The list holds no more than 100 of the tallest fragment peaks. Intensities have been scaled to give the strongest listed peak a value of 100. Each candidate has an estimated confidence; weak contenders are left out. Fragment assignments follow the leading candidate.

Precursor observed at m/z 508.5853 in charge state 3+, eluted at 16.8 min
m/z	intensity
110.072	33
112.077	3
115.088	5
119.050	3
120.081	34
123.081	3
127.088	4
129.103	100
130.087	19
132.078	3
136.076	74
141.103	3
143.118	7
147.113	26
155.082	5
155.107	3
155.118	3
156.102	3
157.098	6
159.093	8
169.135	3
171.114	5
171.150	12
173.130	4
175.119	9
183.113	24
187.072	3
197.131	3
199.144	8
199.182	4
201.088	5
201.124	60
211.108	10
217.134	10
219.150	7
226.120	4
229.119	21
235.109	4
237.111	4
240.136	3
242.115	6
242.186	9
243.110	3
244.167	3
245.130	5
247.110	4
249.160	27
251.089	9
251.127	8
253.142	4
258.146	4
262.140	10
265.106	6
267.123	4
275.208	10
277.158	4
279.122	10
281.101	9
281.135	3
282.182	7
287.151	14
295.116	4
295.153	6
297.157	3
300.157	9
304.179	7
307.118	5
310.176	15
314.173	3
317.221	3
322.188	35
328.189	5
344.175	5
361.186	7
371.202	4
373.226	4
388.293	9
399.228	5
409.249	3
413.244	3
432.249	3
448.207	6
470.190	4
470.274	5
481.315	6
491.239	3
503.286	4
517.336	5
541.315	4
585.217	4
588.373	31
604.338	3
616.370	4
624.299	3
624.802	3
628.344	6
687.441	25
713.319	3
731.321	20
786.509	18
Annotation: 120.081 Imm-F, 129.103 y1-H2O, 130.087 y1-NH3, 136.076 Imm-Y, 147.113 y1, 240.136 LSG-H2O internal, 242.115 SGP internal, 249.160 a2, 258.146 LSG internal, 262.140 y2, 277.158 b2, 373.226 PFK internal, 448.207 y4, 470.190 PADGE internal, 470.274 PFKP internal, 541.315 PFKPA internal, 585.217 PADGED internal, 624.299 y12 2+, 624.802 y12 2+ M+1, 731.321 y7
Sequence: YLSGPFKPADGEDK
ID confidence: good, 90%
Chemical formula: C69H102N16O23; Calculated mass: 1522.7304 Da; From protein: DUF5666 domain-containing protein (NITMOv2_4586, A0A0K2GJD1); Measured neutral mass: 1522.734 Da; Residues whose order the peaks leave open: Y1-L2, S3-K7, P8-D10, G11-E12
Likely also present: GVNQLADAVK, 2+, precursor 507.78. Ions: 157.098 b2, 317.221 y3, 432.249 y4, 503.286 y5, 616.370 y6

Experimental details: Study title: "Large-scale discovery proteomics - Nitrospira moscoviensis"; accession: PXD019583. Species sampled: Nitrospira moscoviensis. Conditions of this sample: strain: M-1; genome: NZ_CP011801.1; material: cells; medium: NOB mineral salts medium with nitrite; setting: membrane bioreactor, steady state; extract: membrane protein fraction (DDM solubilised). Enzymatic digestion was performed using trypsin. The instrument was Q Exactive.